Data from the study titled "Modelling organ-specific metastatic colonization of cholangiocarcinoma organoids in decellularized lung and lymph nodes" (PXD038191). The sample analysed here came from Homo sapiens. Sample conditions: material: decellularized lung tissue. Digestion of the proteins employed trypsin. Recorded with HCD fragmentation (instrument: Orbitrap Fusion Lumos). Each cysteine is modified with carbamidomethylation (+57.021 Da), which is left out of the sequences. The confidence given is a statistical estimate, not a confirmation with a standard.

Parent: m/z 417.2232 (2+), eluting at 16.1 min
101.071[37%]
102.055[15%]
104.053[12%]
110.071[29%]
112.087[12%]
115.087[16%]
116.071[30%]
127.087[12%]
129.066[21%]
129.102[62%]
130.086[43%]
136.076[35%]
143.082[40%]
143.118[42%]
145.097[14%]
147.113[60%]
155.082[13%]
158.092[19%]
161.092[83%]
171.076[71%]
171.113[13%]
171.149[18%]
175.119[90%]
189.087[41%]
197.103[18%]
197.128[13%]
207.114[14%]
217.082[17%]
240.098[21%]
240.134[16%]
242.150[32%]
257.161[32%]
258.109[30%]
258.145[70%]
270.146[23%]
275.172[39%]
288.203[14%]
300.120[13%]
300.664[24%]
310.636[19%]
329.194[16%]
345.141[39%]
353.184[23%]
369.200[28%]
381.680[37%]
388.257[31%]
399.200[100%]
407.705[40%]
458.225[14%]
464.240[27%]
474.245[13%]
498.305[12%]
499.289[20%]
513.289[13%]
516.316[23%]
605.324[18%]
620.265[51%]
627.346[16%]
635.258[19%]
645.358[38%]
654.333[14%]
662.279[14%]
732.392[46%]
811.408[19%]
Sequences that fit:
- TSEQIQK: firm
Error: +3.4 ppm; Explained intensity: 42%; Cleavages seen: 6 of 6; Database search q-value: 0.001; Source protein: Collagen alpha-3(VI) chain (COL6A3, P12111); Residues: 1412-1418; Observed mass: 832.432 Da; Termini: one end was not made by the enzyme
Assignments:
101.07,imm(Q)
102.06,imm(E)
129.10,y1-H2O
130.09,y1-NH3
147.11,y1
161.09,a2
171.08,b2-H2O
189.09,b2
257.16,y2-H2O
258.15,y2-NH3
275.17,y2
300.12,b3-H2O
345.14,int(SEQ)
388.26,y3
458.23,int(SEQI)
498.31,y4-H2O
499.29,y4-NH3
516.32,y4
627.35,y5-H2O
645.36,y5
732.39,y6